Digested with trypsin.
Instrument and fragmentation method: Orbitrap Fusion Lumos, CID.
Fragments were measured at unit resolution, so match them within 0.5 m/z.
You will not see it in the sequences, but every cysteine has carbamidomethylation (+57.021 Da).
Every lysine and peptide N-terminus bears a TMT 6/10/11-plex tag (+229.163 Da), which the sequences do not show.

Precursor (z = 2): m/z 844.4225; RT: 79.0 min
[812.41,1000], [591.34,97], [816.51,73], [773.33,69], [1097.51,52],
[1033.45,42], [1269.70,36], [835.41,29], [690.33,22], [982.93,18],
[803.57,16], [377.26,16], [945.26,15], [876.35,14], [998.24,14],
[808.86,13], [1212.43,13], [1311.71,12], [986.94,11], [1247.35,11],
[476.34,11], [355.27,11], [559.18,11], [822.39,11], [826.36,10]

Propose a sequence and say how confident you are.
FVDVWTYEM[Oxidation]PR
How sure: 99%

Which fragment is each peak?
812.41 (y6), 591.34 (b3), 1097.51 (y8), 1269.70 (b8), 835.41 (precursor-H2O++), 690.33 (b4)

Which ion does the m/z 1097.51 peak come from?
The identity of the m/z 1097.51 peak is y8: the last 8 residues (VWTYEMPR), charge 1+.